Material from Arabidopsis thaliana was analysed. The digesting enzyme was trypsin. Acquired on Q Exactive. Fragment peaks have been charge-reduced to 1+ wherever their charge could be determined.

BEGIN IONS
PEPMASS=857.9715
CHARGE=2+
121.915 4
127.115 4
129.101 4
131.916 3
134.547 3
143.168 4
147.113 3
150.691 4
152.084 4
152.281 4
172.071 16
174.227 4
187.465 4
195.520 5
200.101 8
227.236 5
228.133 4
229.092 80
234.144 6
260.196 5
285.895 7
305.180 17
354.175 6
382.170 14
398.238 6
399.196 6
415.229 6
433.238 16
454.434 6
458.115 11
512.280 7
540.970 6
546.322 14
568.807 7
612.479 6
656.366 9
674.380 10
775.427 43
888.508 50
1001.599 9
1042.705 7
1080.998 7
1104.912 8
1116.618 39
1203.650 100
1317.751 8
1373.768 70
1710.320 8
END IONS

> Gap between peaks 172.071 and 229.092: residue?
Delta = 57.021; match: glycine (G) (residue mass 57.021).

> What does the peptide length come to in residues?
It contains 17 residues.

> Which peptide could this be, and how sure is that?
- NGGLGLSDIITQIQASK (confidence 99%)

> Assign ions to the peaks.
129.101  y1-H2O
147.113  y1
172.071  b2
200.101  internal QA
228.133  internal GGL
229.092  b3
234.144  y2
305.180  y3
382.170  b5-NH3
399.196  b5
415.229  y4-H2O
433.238  y4
512.280  b6
546.322  y5
656.366  y6-H2O
674.380  y6
775.427  y7
888.508  y8
1001.599  y9
1116.618  y10
1203.650  y11
1373.768  y13

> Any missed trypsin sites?
No missed cleavages.